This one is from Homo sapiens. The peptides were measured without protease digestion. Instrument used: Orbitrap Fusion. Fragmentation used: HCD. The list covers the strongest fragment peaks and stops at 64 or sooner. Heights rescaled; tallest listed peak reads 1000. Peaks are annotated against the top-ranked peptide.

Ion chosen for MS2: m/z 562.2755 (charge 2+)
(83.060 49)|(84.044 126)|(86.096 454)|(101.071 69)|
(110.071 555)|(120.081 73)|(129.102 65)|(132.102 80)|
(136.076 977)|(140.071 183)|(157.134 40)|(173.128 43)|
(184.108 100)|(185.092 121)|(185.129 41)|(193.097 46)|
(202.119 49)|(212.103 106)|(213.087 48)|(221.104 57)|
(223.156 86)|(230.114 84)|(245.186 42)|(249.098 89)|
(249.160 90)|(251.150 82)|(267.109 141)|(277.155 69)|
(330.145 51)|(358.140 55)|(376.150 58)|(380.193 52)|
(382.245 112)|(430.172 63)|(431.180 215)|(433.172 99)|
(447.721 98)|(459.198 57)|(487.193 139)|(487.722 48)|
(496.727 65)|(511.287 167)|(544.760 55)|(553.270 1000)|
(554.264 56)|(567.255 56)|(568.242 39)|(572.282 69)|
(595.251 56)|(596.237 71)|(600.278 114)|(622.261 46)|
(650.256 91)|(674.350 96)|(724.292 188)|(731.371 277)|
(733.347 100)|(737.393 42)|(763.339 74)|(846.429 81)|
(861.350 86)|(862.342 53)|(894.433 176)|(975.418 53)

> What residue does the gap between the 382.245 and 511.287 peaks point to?
The spacing of 129.042 matches glutamate (E), whose residue mass is 129.043.

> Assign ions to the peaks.
132.102 [y1], 245.186 [y2], 382.245 [y3], 511.287 [y4], 674.350 [y5], 731.371 [y6], 894.433 [y7], 447.721 [y7(2+)], 230.114 [b2], 496.727 [b8(2+)], 212.103 [b2-18], 213.087 [b2-17], 376.150 [b3-17], 433.172 [b4-17], 595.251 [b5-18], 596.237 [b5-17], 724.292 [b6-18], 861.350 [b7-18], 862.342 [b7-17], 431.180 [b7-18(2+)], 975.418 [b8-17], 487.722 [b8-18(2+)], 101.071 [a1], 202.119 [a2], 553.270 [precursor-18(2+)], 223.156 [internal HI-28], 249.098 [internal EH-18], 251.150 [internal HI], 267.109 [internal EH], 380.193 [internal EHI], 430.172 [internal YEH], 487.193 [internal GYEH], 84.044 [immonium E-18], 86.096 [immonium L/I], 110.071 [immonium H], 136.076 [immonium Y]

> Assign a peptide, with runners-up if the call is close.
QTYGYEHIL [0.99]

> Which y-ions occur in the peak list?
y1, y2, y3, y4, y5, y6 and y7.

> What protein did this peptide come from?
Vacuolar protein sorting-associated protein 33A (VPS33A, Q96AX1), residues 434 to 442.